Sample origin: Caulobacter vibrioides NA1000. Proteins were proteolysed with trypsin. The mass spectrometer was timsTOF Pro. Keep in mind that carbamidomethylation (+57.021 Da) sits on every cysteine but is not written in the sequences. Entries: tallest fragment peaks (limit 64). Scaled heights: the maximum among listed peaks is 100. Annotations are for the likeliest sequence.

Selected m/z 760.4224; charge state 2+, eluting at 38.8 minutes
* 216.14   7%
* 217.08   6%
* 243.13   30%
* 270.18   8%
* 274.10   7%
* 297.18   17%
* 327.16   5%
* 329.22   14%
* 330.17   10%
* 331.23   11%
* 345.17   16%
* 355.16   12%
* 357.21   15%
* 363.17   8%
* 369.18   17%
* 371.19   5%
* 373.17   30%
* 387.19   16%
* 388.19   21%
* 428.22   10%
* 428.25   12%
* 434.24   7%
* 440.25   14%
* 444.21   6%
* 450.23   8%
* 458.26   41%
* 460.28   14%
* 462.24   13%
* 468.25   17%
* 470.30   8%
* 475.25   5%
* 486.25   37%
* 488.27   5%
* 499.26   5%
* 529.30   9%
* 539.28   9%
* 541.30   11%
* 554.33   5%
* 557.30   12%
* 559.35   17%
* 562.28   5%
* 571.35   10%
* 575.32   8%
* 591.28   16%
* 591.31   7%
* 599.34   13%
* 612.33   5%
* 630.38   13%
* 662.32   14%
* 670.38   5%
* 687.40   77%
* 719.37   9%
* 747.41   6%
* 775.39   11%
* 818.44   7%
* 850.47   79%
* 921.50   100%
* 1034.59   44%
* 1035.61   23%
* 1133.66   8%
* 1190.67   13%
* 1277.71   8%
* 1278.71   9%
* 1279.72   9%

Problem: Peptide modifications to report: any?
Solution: No modification to report.

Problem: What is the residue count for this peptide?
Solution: Its length is 15 residues.

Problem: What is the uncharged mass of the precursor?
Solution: Neutral mass: 1518.830 Da; formula: (m/z − 1.00728) × 2.

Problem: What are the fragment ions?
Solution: 331.23 y3 +ALK; 460.28 y4 +E; 559.35 y5 +V; 630.38 y6 +A; 687.40 y7 +G; 850.47 y8 +Y; 921.50 y9 +A; 1034.59 y10 +I; 1133.66 y11 +V; 1190.67 y12 +G; 1277.71 y13 +S; 243.13 b2 +IE; 330.17 b3 +S; 387.19 b4 +G; 486.25 b5 +V; 599.34 b6 +I; 670.38 b7 +A; 369.18 b4-H2O; 468.25 b5-H2O; 458.26 a5; 571.35 a6; 217.08 int ES; 270.18 int GVI; 274.10 int ESG; 357.21 int SGVI; 363.17 int AYGA; 371.19 int AVEA; 373.17 int ESGV; 1278.71 y13 13C; 1279.72 y13 13C2

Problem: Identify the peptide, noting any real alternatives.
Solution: IESGVIAYGAVEALK (prob. 0.99)